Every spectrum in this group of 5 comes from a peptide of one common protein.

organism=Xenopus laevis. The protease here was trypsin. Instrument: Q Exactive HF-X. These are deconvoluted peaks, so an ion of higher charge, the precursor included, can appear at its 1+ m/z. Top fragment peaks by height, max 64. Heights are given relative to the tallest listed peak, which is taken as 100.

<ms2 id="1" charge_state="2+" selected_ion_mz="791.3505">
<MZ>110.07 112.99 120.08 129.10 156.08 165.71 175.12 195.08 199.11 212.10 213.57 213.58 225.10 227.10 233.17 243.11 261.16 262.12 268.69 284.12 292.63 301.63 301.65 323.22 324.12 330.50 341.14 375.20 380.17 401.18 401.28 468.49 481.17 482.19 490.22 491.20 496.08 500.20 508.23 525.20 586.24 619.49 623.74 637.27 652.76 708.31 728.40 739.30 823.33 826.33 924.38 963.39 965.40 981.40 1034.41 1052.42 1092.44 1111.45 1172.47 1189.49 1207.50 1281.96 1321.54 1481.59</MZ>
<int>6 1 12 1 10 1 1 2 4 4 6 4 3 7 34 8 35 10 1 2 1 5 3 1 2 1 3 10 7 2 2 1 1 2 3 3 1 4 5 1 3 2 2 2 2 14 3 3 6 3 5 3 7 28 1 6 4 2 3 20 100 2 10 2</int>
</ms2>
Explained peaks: 156.08 y1 +H, 243.11 y2 +S, 380.17 y3 +H, 508.23 y4 +Q, 637.27 y5 +E, 708.31 y6 +A, 823.33 y7 +D, 924.38 y8 +T, 981.40 y9 +G, 491.20 y9 2+, 1207.50 y11 +PE, 1321.54 y12 +N, 261.16 b2 +IF, 375.20 b3 +N, 225.10 y2-H2O, 490.22 y4-H2O, 963.39 y9-H2O, 1092.44 y10-H2O, 1189.49 y11-H2O, 652.76 y12-NH3 2+, 233.17 a2, 199.11 int(PE-CO), 212.10 int(NP), 227.10 int(PE), 262.12 int(FN), 284.12 int(PEG), 341.14 int(NPE), 500.20 int(PEGTD), 110.07 imm. H, 120.08 imm. F
Candidate sequences:
1. IFNPEGTDAEQHSH	0.99

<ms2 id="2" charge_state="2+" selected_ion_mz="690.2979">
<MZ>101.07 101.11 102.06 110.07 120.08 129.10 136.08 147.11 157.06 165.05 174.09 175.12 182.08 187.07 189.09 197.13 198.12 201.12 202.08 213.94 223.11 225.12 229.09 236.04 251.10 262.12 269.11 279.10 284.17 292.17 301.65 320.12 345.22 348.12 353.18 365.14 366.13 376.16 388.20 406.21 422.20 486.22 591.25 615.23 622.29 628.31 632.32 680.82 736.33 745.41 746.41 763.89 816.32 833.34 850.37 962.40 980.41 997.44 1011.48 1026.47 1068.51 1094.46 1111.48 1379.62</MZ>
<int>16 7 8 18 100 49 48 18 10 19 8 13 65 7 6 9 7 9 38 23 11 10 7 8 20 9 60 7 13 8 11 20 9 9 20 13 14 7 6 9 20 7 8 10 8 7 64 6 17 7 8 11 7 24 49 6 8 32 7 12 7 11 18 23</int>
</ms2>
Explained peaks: 182.08 y1 +Y, 269.11 y2 +S, 292.17 b2 +KY, 406.21 b3 +N, 622.29 b5 +SE, 736.33 b6 +N, 850.37 b7 +N, 997.44 b8 +F, 1111.48 b9 +N, 251.10 y2-H2O, 365.14 y3-H2O, 366.13 y3-NH3, 388.20 b3-H2O, 833.34 b7-NH3, 980.41 b8-NH3, 1094.46 b9-NH3, 591.25 b10-NH3 2+, 101.11 a1, 174.09 int(NS-CO), 202.08 int(NS), 229.09 int(NN), 262.12 int(NF), 376.16 int(NNF), 102.06 imm. E, 120.08 imm. F, 136.08 imm. Y
Candidate sequences:
1. KYNSENNFNSY	0.99

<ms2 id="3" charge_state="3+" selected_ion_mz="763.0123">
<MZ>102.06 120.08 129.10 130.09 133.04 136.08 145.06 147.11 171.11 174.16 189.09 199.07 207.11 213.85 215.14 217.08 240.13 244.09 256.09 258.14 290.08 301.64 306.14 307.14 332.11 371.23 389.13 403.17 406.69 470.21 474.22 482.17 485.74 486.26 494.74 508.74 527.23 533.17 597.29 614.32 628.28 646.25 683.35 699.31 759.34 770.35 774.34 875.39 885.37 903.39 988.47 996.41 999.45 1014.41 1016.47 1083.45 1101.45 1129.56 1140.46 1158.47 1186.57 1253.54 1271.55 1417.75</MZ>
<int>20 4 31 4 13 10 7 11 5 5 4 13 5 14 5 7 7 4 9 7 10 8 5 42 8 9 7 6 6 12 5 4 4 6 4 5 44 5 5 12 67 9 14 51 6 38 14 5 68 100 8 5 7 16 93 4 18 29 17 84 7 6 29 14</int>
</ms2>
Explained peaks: 147.11 y1 +K, 307.14 y2 +C[Carbamidomethyl], 470.21 y3 +Y, 527.23 y4 +G, 628.28 y5 +T, 699.31 y6 +A, 770.35 y7 +A, 885.37 y8 +D, 1014.41 y9 +E, 1101.45 y10 +S, 1158.47 y11 +G, 1271.55 y12 +L, 258.14 b2 +KE, 371.23 b3 +L, 486.26 b4 +D, 614.32 b5 +Q, 774.34 b6 +C[Carbamidomethyl], 903.39 b7 +E, 1016.47 b8 +I, 508.74 b8 2+, 1129.56 b9 +L, 1186.57 b10 +G, 759.34 b13 2+ +SED, 129.10 y1-H2O, 130.09 y1-NH3, 996.41 y9-H2O, 1083.45 y10-H2O, 1140.46 y11-H2O, 1253.54 y12-H2O, 240.13 b2-H2O, 597.29 b5-NH3, 999.45 b8-NH3, 875.39 a7, 988.47 a8, 145.06 int(GS), 171.11 int(LG), 189.09 int(SE-CO), 199.07 int(SE-H2O), 217.08 int(SE), 244.09 int(DQ), 290.08 int(C[Carbamidomethyl]E), 332.11 int(SED), 389.13 int(GSED), 403.17 int(C[Carbamidomethyl]EI), 482.17 int(TGYC[Carbamidomethyl]), 533.17 int(DQC[Carbamidomethyl]E), 102.06 imm. E, 133.04 imm. C(cam), 136.08 imm. Y
Candidate sequences:
1. KELDQC[Carbamidomethyl]EILGSEDAATGYC[Carbamidomethyl]K	0.99

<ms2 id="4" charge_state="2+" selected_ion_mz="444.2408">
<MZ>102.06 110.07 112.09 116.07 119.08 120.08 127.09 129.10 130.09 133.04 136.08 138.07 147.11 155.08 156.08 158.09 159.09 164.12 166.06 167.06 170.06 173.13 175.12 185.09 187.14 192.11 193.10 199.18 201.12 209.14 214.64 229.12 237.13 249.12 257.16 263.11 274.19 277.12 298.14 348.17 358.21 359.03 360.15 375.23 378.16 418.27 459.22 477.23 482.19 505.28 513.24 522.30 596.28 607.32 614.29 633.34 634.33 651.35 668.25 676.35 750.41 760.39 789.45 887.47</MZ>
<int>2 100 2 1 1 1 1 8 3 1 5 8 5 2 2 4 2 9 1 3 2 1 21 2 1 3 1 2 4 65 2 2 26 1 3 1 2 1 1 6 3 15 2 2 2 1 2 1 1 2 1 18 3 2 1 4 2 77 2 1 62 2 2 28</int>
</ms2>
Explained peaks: 175.12 y1 +R, 274.19 y2 +V, 375.23 y3 +T, 522.30 y4 +F, 651.35 y5 +E, 750.41 y6 +V, 237.13 b2 +HV, 513.24 b4 +EF, 614.29 b5 +T, 158.09 y1-NH3, 257.16 y2-NH3, 358.21 y3-NH3, 505.28 y4-NH3, 633.34 y5-H2O, 634.33 y5-NH3, 348.17 b3-H2O, 596.28 b5-H2O, 209.14 a2, 887.47 p, 173.13 int(TV-CO), 201.12 int(TV), 229.12 int(VE), 249.12 int(FT), 277.12 int(EF), 360.15 int(EFT-H2O), 378.16 int(EFT), 477.23 int(VEFT), 102.06 imm. E, 110.07 imm. H, 112.09 imm. R-NH3, 120.08 imm. F
Candidate sequences:
1. HVEFTVR	0.99

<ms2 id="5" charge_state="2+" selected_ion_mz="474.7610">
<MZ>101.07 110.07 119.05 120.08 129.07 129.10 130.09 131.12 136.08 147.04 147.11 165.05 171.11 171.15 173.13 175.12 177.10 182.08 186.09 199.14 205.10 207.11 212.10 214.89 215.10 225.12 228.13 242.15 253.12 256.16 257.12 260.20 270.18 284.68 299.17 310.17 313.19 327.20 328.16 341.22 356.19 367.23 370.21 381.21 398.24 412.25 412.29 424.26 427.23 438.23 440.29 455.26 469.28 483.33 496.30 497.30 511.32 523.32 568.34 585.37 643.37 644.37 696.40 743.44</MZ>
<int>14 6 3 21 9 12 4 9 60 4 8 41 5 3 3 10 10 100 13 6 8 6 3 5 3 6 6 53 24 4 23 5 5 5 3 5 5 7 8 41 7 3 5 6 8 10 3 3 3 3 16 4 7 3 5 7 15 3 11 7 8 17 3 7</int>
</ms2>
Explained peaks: 182.08 y1 +Y, 253.12 y2 +A, 242.15 b2 +IQ, 341.22 b3 +V, 440.29 b4 +V, 511.32 b5 +A, 568.34 b6 +G, 696.40 b7 +Q, 225.12 b2-NH3, 412.29 a4, 483.33 a5, 129.07 int(AG), 171.11 int(VA), 171.15 int(VV-CO), 186.09 int(GQ), 199.14 int(VV), 228.13 int(QV), 257.12 int(AGQ), 270.18 int(VVA), 327.20 int(QVV), 328.16 int(AGQA), 356.19 int(VAGQ), 398.24 int(QVVA), 101.07 imm. Q, 136.08 imm. Y
Candidate sequences:
1. IQVVAGQAY	0.99

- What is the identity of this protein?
  Fetuin-B (fetub.L, A0A1L8GA27).

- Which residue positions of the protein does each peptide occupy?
  KYNSENNFNSY (172-182), IQVVAGQAY (193-201), HVEFTVR (202-208), KELDQCEILGSEDAATGYCK (219-238), IFNPEGTDAEQHSH (260-273).

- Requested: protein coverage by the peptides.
  The peptides cover 61 of the 429 residues, i.e. 14%.